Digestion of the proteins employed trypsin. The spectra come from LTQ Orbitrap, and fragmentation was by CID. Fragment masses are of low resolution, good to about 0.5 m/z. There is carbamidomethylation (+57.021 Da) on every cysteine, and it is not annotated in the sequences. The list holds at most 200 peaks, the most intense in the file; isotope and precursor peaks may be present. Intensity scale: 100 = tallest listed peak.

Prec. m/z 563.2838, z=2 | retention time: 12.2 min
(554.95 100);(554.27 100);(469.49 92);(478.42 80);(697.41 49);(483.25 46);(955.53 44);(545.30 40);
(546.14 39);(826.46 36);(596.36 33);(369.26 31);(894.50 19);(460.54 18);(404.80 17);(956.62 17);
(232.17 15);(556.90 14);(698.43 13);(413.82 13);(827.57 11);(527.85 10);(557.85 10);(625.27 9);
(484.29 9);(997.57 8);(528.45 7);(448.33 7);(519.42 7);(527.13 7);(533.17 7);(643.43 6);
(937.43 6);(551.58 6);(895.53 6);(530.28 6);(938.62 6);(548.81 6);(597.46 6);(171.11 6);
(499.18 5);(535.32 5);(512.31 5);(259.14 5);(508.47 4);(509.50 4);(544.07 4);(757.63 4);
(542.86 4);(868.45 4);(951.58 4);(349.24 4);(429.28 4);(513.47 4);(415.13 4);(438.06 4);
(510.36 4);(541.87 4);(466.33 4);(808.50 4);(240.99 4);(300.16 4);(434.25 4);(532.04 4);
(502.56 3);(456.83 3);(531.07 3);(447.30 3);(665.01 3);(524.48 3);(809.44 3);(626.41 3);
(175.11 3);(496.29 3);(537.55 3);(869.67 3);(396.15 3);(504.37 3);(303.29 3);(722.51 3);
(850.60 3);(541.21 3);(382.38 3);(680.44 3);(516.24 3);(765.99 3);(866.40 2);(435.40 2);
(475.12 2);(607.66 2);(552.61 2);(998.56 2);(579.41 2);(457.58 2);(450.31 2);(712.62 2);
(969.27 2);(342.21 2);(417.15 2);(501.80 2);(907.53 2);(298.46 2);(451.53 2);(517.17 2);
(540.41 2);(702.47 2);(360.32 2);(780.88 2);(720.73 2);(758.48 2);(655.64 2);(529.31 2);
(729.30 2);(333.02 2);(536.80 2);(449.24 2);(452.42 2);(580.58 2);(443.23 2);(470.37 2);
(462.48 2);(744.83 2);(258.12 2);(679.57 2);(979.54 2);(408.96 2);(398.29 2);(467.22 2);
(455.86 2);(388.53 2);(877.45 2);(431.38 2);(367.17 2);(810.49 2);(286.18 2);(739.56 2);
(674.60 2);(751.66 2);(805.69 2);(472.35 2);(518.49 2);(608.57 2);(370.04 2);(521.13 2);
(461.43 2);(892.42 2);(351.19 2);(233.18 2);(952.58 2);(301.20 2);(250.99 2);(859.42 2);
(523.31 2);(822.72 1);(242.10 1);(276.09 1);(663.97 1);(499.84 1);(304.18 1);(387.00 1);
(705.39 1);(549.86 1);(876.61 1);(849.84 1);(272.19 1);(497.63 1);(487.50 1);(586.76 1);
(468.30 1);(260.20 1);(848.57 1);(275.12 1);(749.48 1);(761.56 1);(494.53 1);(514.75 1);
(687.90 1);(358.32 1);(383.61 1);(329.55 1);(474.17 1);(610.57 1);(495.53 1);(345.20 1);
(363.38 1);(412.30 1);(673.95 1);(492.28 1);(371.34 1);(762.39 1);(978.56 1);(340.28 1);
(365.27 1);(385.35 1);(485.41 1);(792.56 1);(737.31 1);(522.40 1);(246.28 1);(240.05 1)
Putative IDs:
1. AVEETLNHGR, 99%
Chemical formula: C46H76N16O17
Theoretical neutral mass: 1124.5574 Da
Precursor error: -3.9 ppm
Share of listed intensity explained: 46%
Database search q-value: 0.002
Measured neutral mass: 1124.553 Da
Order not fixed by the main ion series: none
Peak identities: 554.27 = p-H2O²⁺ | 478.42 = y8²⁺ | 697.41 = y6 | 483.25 = y4 | 955.53 = y8 | 826.46 = y7 | 596.36 = y5 | 369.26 = y3 | 894.50 = b8 | 404.80 = y7-H2O²⁺ | 956.62 = y8 M+1 | 232.17 = y2 | 698.43 = y6 M+1 | 413.82 = y7²⁺ | 827.57 = y7 M+1 | 527.85 = y9²⁺ | 625.27 = b6-H2O | 484.29 = y4 M+1 | 643.43 = b6 | 895.53 = b8 M+1 | 530.28 = b5 | 597.46 = y5 M+1 | 171.11 = b2 | 512.31 = b5-H2O | 951.58 = b9 | 429.28 = b4 | 300.16 = b3 | 626.41 = b6-H2O M+1 | 175.11 = y1 | 952.58 = b9 M+1